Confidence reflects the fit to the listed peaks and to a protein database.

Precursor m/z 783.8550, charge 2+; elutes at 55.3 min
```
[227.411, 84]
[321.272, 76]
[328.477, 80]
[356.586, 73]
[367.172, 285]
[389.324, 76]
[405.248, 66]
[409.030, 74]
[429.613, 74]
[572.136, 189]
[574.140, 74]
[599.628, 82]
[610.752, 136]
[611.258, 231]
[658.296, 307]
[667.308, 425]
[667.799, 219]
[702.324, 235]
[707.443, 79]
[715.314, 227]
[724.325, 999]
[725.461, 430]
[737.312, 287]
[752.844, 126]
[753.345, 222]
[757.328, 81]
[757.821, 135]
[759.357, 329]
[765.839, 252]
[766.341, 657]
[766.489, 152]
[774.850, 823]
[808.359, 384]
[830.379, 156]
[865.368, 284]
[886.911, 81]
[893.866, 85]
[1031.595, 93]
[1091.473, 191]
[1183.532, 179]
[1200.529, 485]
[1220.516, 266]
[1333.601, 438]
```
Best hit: AHGTPGSEAGPEELNT, 99%
PTMs: none
Chemical formula: C64H99N19O27
Calculated mass: 1565.6958 Da
Explained intensity: 63%
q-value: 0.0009
Protein match: Membrane-spanning 4-domains subfamily A member 3 (MS4A3, Q96HJ5)
Interpreted peaks: 367.17 (b(4)), 610.75 (b(13) 2+), 658.30 (b(14)-H2O 2+), 667.31 (b(14) 2+), 702.32 (y(6)), 715.31 (b(15)-H2O 2+), 724.33 (b(15) 2+), 737.31 (b(8)), 759.36 (y(7)), 774.85 (prec-H2O 2+), 808.36 (b(9)), 830.38 (y(8)), 865.37 (b(10)), 1091.47 (b(12)), 1183.53 (y(12)-NH3), 1200.53 (y(12)), 1220.52 (b(13)), 1333.60 (b(14))

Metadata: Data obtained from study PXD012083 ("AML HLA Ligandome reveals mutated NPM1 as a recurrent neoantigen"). The sample derives from Homo sapiens. Sample details: material: peripheral blood mononuclear cells; clinical group: acute myeloid leukemia; extract: HLA-bound peptides (immunoprecipitation). Peptides analyzed as is, no protease digest. Frag. method: CID.